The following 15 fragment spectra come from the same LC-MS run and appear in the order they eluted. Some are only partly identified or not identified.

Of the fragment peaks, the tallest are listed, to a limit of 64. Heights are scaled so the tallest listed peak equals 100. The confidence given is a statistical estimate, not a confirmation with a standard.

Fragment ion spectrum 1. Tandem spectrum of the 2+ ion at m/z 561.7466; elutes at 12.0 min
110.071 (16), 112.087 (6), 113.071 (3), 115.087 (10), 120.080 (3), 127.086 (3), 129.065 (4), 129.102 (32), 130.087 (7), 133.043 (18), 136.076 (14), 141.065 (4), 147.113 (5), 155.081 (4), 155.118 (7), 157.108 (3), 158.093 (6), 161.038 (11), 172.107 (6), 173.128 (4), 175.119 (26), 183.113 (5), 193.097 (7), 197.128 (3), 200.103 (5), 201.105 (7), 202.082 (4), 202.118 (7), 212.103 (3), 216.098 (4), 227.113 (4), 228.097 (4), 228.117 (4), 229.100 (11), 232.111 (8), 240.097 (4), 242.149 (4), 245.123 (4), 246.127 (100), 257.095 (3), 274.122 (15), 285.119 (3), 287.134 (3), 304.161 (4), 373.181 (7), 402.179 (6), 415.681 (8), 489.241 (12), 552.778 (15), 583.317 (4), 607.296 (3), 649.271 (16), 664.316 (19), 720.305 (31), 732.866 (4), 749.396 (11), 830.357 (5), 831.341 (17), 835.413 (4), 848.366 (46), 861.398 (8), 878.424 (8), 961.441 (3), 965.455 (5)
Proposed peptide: C(cam)IQAC(cam)GQER via the M+1 peak [95%]
Fragment matches:
a2: 246.13
y7: 848.37
y6: 720.31
y1: 175.12
a1: 133.04
y7-NH3: 831.34
y5: 649.27
b2: 274.12
y4: 489.24
y7-H2O++: 415.68
b3: 402.18
internal QA-CO: 172.11
y1-NH3: 158.09
Imm-R-NH3: 112.09
y7-H2O: 830.36
internal QA: 200.10
y4++: 245.12
internal IQ: 242.15
y2: 304.16
y1-H2O: 157.11
y8: 961.44
y2-NH3: 287.13

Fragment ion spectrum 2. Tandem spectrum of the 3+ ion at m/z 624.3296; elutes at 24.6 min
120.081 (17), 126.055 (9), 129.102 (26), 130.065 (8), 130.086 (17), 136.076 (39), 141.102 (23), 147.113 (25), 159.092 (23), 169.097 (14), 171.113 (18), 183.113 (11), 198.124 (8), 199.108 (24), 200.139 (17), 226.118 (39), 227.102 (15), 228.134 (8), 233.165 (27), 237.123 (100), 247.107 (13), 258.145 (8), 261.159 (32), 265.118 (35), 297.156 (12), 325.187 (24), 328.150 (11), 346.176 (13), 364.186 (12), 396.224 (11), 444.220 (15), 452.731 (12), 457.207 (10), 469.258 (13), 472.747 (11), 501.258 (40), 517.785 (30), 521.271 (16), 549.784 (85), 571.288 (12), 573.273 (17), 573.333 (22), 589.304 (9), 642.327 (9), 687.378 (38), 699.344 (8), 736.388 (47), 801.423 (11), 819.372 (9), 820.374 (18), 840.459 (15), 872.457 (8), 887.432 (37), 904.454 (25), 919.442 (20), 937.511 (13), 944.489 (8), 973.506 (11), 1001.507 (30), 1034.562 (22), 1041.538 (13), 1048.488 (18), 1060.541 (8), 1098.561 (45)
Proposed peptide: APQVYTIPPPK(cam)EQM(ox)AK [20%] / APQVYTIPPPKE(cam)QM(ox)AK [15%]
Localization is not certain.
Fragment matches for the first candidate:
y9++: 549.78
y9: 1098.56
y8++: 501.26
Imm-Y: 136.08
y7-NH3: 887.43
y8: 1001.51
y9-CH4SO++: 517.79
y1-H2O: 129.10
y1: 147.11
y7: 904.45
internal PQV: 325.19
a2: 141.10
y9-CH4SO: 1034.56
y1-NH3: 130.09
y2-H2O: 200.14
y7-NH3++: 444.22
y7-CH4SO: 840.46
b2: 169.10
y8-CH4SO: 937.51
internal VYT-H2O: 346.18
y8-CH4SO++: 469.26
b3: 297.16
y7++: 452.73
internal VYT: 364.19
b4: 396.22
b6-H2O: 642.33

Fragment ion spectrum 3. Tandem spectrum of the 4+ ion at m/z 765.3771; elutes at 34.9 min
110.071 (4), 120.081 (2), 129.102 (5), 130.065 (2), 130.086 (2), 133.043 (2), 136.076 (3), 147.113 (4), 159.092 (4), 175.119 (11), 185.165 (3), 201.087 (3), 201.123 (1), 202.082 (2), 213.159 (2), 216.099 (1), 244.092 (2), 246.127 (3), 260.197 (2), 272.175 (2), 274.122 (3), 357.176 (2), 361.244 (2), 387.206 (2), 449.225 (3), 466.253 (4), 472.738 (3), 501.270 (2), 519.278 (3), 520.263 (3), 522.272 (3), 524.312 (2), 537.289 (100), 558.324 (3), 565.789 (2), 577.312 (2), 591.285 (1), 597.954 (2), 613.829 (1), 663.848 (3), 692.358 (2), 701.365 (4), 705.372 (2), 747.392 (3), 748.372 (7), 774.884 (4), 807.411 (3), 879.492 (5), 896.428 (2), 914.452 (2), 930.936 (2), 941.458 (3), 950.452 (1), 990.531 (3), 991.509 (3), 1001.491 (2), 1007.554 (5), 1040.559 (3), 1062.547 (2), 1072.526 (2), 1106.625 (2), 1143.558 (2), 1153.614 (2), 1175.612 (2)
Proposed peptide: RPTVESHHVSITGM(ox)QDC(cam)VQLNQYTLK via the M+1 peak [98%]
Fragment matches:
y1-H2O: 129.10
y7: 879.49
y8: 1007.55
b13++: 701.37
Imm-H: 110.07
b14++: 774.88
y1: 147.11
b8++: 472.74
Imm-Y: 136.08
b7: 807.41
b9++: 522.27
b12-H2O++: 663.85
y8-NH3: 990.53
y3: 361.24
b13-H2O++: 692.36
b10++: 565.79
b16++: 896.43
y1-NH3: 130.09
y9: 1106.63
Imm-C(cam): 133.04
y4: 524.31
y2: 260.20
b16+++: 597.95

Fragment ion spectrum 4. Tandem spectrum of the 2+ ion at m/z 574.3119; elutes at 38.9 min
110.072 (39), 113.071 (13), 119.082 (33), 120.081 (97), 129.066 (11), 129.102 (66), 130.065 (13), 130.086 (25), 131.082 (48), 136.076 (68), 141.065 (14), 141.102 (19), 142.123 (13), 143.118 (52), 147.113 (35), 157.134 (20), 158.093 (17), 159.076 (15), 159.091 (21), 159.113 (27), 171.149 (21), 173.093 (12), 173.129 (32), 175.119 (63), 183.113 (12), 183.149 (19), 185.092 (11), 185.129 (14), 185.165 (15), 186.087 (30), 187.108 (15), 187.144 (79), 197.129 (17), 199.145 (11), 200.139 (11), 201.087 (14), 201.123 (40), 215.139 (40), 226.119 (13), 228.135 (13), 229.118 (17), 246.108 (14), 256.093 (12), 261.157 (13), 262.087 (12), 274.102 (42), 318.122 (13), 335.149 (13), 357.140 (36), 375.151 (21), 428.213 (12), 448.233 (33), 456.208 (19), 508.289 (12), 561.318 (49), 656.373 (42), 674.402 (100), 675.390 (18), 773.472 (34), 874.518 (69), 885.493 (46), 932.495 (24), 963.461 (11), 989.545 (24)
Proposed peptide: (cam)-TDTVLILC(cam)R [85%]
Fragment matches:
y5: 674.40
y7: 874.52
y1: 175.12
y4: 561.32
a1: 131.08
b2: 274.10
b3-H2O: 357.14
y6: 773.47
y3: 448.23
y8: 989.55
b3: 375.15
b4-H2O: 456.21
y1-NH3: 158.09
b1: 159.08
a2: 246.11
y2-NH3: 318.12
y2: 335.15
b2-H2O: 256.09

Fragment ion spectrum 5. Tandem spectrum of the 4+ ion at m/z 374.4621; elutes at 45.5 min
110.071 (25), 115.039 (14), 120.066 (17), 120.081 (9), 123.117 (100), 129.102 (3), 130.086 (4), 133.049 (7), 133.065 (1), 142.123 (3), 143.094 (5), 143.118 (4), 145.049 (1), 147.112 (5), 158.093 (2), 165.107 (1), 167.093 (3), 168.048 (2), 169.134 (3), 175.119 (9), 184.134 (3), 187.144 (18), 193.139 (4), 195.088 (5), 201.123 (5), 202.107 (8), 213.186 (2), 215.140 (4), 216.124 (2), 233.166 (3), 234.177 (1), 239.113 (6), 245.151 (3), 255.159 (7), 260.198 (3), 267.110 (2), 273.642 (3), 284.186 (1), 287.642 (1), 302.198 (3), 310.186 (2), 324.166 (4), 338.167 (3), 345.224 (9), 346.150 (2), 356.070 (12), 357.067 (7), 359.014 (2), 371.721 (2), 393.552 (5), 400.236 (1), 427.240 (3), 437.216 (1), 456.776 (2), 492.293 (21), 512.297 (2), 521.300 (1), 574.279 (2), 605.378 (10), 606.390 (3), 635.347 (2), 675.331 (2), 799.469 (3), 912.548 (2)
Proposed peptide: TLTHEIGHIFGLR via the M+1 peak [99%]
Fragment matches:
Imm-H: 110.07
y4: 492.29
a2: 187.14
y5: 605.38
Imm-F: 120.08
y1: 175.12
y3: 345.22
y10+++: 393.55
b2: 215.14
y7: 799.47
y11+++: 427.24
y9-H2O++: 512.30
y1-NH3: 158.09
y8: 912.55
y6++: 371.72
y8++: 456.78
y7++: 400.24
y9++: 521.30
internal HEIG: 437.22

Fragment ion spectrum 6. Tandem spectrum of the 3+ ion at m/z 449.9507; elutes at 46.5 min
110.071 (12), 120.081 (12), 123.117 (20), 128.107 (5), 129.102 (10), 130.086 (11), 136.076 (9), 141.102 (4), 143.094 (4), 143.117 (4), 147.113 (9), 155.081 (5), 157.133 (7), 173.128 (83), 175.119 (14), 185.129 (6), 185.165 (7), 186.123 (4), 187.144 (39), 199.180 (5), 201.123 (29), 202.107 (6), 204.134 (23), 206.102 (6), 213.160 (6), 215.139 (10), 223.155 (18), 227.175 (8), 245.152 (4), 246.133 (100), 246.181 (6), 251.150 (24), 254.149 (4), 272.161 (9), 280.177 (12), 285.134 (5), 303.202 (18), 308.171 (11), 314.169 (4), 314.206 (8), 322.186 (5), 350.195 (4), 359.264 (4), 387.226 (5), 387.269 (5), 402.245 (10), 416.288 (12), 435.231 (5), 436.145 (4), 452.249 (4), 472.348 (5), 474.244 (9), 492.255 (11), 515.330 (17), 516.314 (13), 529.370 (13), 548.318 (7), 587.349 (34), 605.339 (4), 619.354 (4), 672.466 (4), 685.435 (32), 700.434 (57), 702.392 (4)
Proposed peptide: (cam)-HIPSLATVILVK [30%] / H(cam)IPSLATVILVK [5%]
Localization is not certain.
Fragment matches for the first candidate:
Imm-H: 110.07
a2: 280.18
y1-NH3: 130.09
b2: 308.17
b4: 492.26
y1-H2O: 129.10
y1: 147.11
b4-H2O: 474.24
y2: 246.18
y4: 472.35
b5: 605.34
y6: 672.47
y3: 359.26

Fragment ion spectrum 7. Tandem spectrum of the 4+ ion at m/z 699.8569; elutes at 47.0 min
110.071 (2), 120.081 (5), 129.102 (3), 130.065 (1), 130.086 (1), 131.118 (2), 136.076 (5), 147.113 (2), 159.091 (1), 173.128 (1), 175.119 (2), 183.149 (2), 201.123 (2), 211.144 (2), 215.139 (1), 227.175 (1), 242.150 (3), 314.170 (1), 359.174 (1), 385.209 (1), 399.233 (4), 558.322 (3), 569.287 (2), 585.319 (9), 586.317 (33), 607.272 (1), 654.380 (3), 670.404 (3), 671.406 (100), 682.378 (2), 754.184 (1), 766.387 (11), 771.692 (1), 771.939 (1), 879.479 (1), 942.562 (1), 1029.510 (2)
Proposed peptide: no peptide assigned

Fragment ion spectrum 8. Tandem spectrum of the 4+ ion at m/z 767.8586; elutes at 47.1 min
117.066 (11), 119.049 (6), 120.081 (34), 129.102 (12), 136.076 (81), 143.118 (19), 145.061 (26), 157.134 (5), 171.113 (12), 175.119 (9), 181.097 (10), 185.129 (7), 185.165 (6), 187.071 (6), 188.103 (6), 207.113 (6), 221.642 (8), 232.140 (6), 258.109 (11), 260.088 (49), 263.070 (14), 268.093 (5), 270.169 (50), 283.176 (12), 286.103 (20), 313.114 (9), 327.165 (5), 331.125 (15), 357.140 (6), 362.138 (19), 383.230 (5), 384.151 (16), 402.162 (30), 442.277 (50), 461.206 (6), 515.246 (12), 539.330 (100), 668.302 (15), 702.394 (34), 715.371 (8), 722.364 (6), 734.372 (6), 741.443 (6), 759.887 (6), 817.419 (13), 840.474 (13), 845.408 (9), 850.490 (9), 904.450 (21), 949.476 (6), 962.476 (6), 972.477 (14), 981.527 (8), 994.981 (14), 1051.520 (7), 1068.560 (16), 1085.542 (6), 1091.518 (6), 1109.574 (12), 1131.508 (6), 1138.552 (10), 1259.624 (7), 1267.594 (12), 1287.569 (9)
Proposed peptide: not identified

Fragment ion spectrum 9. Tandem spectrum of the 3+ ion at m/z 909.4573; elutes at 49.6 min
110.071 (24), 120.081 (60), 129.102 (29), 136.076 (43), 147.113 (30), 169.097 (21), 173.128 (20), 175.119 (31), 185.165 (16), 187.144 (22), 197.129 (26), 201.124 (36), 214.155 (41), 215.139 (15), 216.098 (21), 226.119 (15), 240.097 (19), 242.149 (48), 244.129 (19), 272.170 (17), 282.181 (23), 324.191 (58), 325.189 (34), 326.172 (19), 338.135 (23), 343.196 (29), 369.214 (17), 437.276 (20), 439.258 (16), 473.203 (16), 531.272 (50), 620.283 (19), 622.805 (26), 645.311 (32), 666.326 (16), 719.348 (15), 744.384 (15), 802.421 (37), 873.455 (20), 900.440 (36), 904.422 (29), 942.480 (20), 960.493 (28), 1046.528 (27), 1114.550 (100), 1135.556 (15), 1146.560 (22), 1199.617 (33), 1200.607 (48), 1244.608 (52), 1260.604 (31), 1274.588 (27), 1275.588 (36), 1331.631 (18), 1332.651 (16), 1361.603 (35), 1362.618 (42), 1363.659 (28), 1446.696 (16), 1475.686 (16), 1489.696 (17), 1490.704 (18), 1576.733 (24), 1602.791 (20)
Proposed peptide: AATLSSDTSIQASEPLLDTHIVN(deam)GER [20%] / AATLSSDTSIQASEPLLDTHIVNGER via the M+1 peak [10%]
Either deamidation, or the instrument picked a heavier isotope.
Fragment matches for the first candidate:
b6: 531.27
b14: 1362.62
y1: 175.12
Imm-H: 110.07
b12: 1146.56
b3: 244.13
b3-H2O: 226.12

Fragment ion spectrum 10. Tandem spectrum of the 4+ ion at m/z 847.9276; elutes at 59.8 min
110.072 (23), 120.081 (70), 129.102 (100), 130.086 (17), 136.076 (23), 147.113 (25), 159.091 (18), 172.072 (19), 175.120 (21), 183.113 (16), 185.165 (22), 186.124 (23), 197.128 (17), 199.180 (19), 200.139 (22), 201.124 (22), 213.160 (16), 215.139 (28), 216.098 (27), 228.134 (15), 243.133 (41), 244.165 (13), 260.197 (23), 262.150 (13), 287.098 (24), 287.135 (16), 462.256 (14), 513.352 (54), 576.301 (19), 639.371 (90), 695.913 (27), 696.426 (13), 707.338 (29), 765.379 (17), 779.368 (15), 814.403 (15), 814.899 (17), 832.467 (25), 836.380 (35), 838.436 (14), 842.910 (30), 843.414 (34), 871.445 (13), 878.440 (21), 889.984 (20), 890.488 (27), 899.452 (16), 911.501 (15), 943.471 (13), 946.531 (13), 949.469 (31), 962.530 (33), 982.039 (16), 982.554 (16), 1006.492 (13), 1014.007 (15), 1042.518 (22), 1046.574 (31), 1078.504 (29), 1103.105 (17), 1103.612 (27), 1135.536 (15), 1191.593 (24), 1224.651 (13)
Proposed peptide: IVKPNGEK(cm)PDEFESGISQALLELEMNSDLK [15%] / IVK(cm)PNGEKPDEFESGISQALLELEMNSDLK [15%]
Localization is not certain.
Fragment matches for the first candidate:
y1-H2O: 129.10
Imm-F: 120.08
y7: 836.38
b15++: 843.41
y8: 949.47
y9: 1078.50
y6: 707.34
y1: 147.11
y10: 1191.59
y2: 260.20
a2: 185.17
y5: 576.30
b14++: 814.90
y1-NH3: 130.09
b2: 213.16
internal SQA: 287.14
y4: 462.26
b17++: 943.47

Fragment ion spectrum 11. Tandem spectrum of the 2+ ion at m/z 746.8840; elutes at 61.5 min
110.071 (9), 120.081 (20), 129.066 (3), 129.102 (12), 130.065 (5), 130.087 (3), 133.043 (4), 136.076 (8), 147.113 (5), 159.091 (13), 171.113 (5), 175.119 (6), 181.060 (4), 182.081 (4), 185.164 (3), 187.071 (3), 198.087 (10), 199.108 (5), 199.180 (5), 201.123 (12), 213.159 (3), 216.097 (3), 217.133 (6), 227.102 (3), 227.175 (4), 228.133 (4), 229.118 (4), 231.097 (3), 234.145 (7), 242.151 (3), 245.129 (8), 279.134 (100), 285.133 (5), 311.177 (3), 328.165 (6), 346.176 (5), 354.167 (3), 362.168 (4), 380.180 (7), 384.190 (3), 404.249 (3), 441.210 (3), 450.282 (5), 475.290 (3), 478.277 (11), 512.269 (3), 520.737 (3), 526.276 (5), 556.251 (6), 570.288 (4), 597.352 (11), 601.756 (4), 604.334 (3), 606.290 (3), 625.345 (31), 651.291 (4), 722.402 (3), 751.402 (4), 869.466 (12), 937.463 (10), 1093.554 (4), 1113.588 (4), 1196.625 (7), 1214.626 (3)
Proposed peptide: VGAIHFPFPFTPY [99%]
Fragment matches:
y2: 279.13
b6: 625.35
Imm-F: 120.08
a2: 129.10
b8: 869.47
b5: 478.28
a6: 597.35
Imm-H: 110.07
internal FP: 245.13
Imm-Y: 136.08
y3: 380.18
b11-H2O: 1196.63
internal FP-CO: 217.13
internal PFT-H2O: 328.17
internal HF: 285.13
internal TP: 199.11
internal PFT: 346.18
a5: 450.28
internal TP-CO: 171.11
b3: 228.13
y3-H2O: 362.17
b10: 1113.59
y1: 182.08
b11: 1214.63
internal GA: 129.07
b7: 722.40
y5-H2O: 606.29
internal GAI: 242.15

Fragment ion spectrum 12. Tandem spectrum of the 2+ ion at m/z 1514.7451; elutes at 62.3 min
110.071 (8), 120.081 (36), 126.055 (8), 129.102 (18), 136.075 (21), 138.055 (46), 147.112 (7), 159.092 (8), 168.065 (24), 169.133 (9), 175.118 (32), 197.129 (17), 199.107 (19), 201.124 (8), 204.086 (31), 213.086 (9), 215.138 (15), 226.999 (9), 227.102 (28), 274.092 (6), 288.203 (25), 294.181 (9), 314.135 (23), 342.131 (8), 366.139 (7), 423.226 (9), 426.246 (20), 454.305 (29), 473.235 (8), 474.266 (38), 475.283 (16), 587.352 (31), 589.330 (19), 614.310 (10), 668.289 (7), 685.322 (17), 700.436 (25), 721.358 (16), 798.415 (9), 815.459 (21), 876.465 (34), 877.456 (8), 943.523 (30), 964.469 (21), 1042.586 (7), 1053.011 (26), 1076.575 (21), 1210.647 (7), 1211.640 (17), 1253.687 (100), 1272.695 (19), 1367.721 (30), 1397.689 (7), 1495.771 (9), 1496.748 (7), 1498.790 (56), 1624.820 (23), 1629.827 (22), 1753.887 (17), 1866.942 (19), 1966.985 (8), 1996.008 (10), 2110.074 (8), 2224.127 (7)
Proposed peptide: SFPDTGSLN(deam)LELEEQNPNVQDILGELR [85%]
Fragment matches:
y11: 1253.69
y4: 474.27
Imm-F: 120.08
y1: 175.12
y5: 587.35
y12: 1367.72
y8: 943.52
y2: 288.20
y6: 700.44
y14: 1624.82
internal PDT: 314.14
y7: 815.46
y16: 1866.94
y15: 1753.89
y17: 1996.01
y13: 1495.77
y15++: 877.46
y9: 1042.59
y19: 2224.13
y25++: 1397.69

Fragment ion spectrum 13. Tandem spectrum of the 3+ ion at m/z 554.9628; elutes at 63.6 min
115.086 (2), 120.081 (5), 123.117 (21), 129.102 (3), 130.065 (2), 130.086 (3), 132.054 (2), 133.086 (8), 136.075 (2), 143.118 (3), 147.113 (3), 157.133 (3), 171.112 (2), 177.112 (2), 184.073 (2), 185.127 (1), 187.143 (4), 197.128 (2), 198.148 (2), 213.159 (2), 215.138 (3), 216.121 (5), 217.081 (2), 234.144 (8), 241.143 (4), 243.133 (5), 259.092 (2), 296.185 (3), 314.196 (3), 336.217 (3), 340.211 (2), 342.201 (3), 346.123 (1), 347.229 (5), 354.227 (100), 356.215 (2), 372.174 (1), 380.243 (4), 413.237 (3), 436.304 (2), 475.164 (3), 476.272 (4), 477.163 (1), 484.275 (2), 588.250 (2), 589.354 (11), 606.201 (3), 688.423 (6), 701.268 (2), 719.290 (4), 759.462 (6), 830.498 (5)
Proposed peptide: MSEEELLAAVLEISK via the M+1 peak [99%]
Fragment matches:
y5: 589.35
y2: 234.14
y7: 759.46
y6: 688.42
y8: 830.50
y3: 347.23
y4: 476.27
b6: 719.29
y1: 147.11
y1-NH3: 130.09
y1-H2O: 129.10
internal AVLE: 413.24
internal VLE: 342.20
b5: 606.20
internal SEEE: 475.16
internal ELL: 356.22
b4: 477.16
internal SEE: 346.12
internal EEL: 372.17

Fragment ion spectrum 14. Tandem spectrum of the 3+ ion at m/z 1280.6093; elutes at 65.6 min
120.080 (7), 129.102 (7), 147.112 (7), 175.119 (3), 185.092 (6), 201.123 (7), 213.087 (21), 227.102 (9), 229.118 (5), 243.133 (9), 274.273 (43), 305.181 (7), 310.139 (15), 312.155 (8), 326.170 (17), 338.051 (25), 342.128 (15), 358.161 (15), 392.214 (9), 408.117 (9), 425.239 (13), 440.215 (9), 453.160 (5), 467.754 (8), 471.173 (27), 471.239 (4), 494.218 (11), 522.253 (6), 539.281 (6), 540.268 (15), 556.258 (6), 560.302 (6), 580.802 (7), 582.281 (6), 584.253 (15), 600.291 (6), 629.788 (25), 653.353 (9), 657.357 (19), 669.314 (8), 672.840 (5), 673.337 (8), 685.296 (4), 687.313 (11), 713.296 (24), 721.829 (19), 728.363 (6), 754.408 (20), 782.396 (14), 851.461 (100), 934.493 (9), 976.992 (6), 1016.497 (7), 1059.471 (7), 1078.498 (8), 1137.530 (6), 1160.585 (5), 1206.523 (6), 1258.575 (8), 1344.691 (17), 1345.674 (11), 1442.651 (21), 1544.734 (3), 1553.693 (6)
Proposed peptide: EIDLESIFSLNPDLVPDEEIEPSPET(ph)PPPPASSAK [90%]
Fragment matches:
y9: 851.46
internal PDEE: 471.17
y12++: 629.79
internal PDEEIE: 713.30
internal PD: 213.09
y14: 1442.65
y8: 754.41
y14++: 721.83
y7: 657.36
internal PDL: 326.17
y14-H3PO4: 1344.69
internal PDEEI: 584.25
b3: 358.16
internal PDE: 342.13
b7-H2O: 782.40
internal PDLV: 425.24
b6: 687.31
y10-H3PO4: 934.49
y4: 392.21
internal PET(ph): 408.12
internal EP: 227.10
b2: 243.13
internal LNPD: 440.22
b6-H2O: 669.31
y10-H3PO4++: 467.75
y12: 1258.58
y14-H3PO4++ isotope: 673.34
internal VPD: 312.16
y1: 147.11
Imm-F: 120.08
y12-H3PO4++: 580.80
b9-H2O: 1016.50
y1-H2O: 129.10
y2-NH3: 201.12
y3: 305.18
y15-H2O: 1553.69
b5: 600.29
internal PS: 185.09
y6: 560.30
b5-H2O: 582.28
y12-H3PO4: 1160.59
y14-H3PO4++: 672.84
internal ID: 229.12
b4: 471.24

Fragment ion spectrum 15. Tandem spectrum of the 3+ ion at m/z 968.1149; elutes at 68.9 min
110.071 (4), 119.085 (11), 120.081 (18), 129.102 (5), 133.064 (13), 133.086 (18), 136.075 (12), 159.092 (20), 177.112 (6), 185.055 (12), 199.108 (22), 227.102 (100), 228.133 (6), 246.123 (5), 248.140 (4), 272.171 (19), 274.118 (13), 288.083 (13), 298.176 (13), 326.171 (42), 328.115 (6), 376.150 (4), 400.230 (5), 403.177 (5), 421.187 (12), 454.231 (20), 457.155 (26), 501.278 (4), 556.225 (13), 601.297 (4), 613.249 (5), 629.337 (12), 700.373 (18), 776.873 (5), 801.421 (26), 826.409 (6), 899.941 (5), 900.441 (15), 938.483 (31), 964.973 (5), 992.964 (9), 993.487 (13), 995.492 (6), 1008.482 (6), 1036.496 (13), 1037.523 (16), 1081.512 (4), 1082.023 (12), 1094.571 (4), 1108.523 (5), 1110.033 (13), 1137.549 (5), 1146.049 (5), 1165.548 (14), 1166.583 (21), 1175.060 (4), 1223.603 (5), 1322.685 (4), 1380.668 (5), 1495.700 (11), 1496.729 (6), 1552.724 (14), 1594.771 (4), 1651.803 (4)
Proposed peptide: DDPEVQFSWFVDDVEVH(cam)TAQTQPR [55%] / DDPEVQFSWFVD(cam)DVEVHTAQTQPR [10%]
Localization is not certain.
Fragment matches for the first candidate:
internal PEV: 326.17
b4: 457.16
y7: 801.42
Imm-W: 159.09
internal PEVQ: 454.23
y2: 272.17
Imm-F: 120.08
y6: 700.37
y13: 1552.72
y19-NH3++: 1165.55
b5: 556.23
y17++: 1036.50
y18++: 1110.03
internal FSW: 421.19
y5: 629.34
y8: 995.49
y14++: 826.41
b3: 328.12
y15++: 899.94
y3: 400.23
y13++: 776.87
internal FSW-H2O: 403.18
y10: 1223.60
y14: 1651.80
y9: 1094.57
y4: 501.28
y11: 1322.69
internal PEVQF: 601.30
Imm-H: 110.07

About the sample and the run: In terms of species, the sample is from Homo sapiens. The proteins were cleaved with trypsin. Instrument = Q Exactive; fragmentation = HCD.